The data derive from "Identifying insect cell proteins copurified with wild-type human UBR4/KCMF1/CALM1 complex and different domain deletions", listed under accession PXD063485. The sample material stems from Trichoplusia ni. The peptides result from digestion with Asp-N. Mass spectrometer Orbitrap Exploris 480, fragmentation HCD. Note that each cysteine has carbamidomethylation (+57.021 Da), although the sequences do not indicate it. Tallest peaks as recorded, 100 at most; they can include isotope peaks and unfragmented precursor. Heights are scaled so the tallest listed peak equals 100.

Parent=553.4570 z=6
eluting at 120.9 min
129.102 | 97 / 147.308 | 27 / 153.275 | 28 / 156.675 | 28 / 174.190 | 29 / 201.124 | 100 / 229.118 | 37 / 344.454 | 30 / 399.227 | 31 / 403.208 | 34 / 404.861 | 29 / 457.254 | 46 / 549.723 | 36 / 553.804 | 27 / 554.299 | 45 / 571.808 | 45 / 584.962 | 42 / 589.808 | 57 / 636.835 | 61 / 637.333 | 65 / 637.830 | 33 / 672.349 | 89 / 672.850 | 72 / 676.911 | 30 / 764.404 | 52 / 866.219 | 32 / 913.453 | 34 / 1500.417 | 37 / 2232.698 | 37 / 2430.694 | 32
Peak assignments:
- 201.124: a2+
- 672.349: y11++
- 672.850: y11++ 13C
- 637.333: b11++ 13C
- 636.835: b11++
- 764.404: y13++
- 229.118: b2+
- 913.453: y16-H2O++
- 637.830: b11++ 13C2
- 399.227: y6-H2O++
Putative peptide: DLAKVQRAVCMLSNTTAIAEAWARLDHKF, 60%; other, 40%
Neutral mass: 3314.698 Da